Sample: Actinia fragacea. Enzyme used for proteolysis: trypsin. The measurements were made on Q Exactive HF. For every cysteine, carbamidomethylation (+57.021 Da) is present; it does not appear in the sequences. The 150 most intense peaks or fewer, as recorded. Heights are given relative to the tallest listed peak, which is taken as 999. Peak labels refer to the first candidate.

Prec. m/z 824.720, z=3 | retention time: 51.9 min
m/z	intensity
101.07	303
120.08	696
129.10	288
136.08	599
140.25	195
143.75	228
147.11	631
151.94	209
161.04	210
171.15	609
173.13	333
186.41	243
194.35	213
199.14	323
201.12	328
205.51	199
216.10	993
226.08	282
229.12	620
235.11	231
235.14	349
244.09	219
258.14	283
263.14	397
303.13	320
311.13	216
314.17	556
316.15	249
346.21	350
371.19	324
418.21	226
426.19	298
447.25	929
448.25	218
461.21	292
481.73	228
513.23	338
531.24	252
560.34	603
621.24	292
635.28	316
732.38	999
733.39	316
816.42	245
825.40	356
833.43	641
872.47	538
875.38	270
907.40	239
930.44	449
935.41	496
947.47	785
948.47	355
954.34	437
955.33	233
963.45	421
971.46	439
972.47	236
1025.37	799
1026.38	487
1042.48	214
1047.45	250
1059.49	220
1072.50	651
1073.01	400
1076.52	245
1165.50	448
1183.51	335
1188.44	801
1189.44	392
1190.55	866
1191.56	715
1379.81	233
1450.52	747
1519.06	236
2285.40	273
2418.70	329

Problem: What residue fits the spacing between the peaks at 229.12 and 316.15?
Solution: They sit 87.03 apart, and that matches serine (S) (residue mass 87.03).

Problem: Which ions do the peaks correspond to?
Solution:
  101.07 imm(Q)
  120.08 imm(F)
  129.10 y1-H2O
  136.08 imm(Y)
  147.11 y1
  201.12 a2
  216.10 int SQ
  226.08 int NE-H2O
  229.12 b2
  244.09 int NE
  258.14 y2-NH3
  303.13 int SQS
  311.13 int YF
  316.15 b3
  346.21 y3
  426.19 b4-H2O
  447.25 y4
  448.25 y4 isotope
  513.23 b5-H2O
  531.24 b5
  560.34 y5
  732.38 y7
  733.39 y7 isotope
  833.43 y8
  930.44 y9-NH3
  935.41 b9
  947.47 y9
  948.47 y9 isotope
  971.46 y18^2+
  1059.49 y10-NH3
  1076.52 y10
  1165.50 b11-H2O
  1183.51 b11
  1190.55 y11
  1191.56 y11 isotope

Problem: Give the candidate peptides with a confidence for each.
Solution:
1. LDSQSPGSYFTVNENTGDITAQK [0.99]